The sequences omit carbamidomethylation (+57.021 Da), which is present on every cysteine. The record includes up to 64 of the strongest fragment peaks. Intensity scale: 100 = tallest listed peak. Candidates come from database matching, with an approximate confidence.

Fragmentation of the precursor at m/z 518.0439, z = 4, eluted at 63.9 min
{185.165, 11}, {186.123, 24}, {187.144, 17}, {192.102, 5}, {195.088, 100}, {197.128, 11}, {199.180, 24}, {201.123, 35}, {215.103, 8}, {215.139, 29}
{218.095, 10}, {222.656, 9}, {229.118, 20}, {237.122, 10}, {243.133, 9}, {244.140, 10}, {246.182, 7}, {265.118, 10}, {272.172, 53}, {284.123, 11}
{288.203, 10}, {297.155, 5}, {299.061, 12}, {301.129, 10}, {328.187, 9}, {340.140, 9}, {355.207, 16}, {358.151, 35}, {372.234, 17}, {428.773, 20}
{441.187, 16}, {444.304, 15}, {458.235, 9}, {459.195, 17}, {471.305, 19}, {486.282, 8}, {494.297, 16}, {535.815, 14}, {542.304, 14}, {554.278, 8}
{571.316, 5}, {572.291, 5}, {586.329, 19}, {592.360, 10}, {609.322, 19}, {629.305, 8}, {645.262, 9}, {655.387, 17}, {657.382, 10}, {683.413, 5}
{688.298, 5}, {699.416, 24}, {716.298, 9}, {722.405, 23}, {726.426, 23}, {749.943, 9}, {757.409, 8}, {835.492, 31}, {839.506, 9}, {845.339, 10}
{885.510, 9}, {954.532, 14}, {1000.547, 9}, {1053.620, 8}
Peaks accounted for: 288.203 y2 +IR; 444.304 y3 +R; 222.656 y3^2; 372.234 y6^2 +ALD; 428.773 y7^2 +L; 486.282 y8^2 +D; 535.815 y9^2 +V; 592.360 y10^2 +I; 195.088 b2 +GH; 358.151 b3 +Y; 459.195 b4 +T; 572.291 b5 +I; 629.305 b6 +G; 757.409 b7 +K; 542.304 y4-NH3; 655.387 y5-NH3; 726.426 y6-NH3; 839.506 y7-NH3; 954.532 y8-NH3; 1053.620 y9-NH3; 340.140 b3-H2O; 441.187 b4-H2O; 554.278 b5-H2O; 186.123 int. GK; 187.144 int. TI-CO; 197.128 int. TI-H2O; 201.123 int. DL-CO; 215.103 int. VD; 215.139 int. TI; 229.118 int. DL; 237.122 int. YT-CO; 243.133 int. EI; 265.118 int. YT; 301.129 int. HY; 328.187 int. IVD
Best candidate: GHYTIGKEIVDLALDRIR
P(correct): 0.99
Mass error: +1.7 ppm | Residues whose order the peaks leave open: G1-H2, A13-D15, I17-R18

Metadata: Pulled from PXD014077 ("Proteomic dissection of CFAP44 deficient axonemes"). Sample source (organism): Leishmania mexicana MHOM/GT/2001/U1103. Sample conditions: strain: MHOM/GT/2001/U1103 Cas9 T7; material: flagellar skeletons (axonemes) of promastigotes; genotype: parental (Cas9 T7); extract: detergent- and salt-insoluble flagellar skeleton fraction. The digesting enzyme was trypsin. Acquired on Q Exactive with HCD.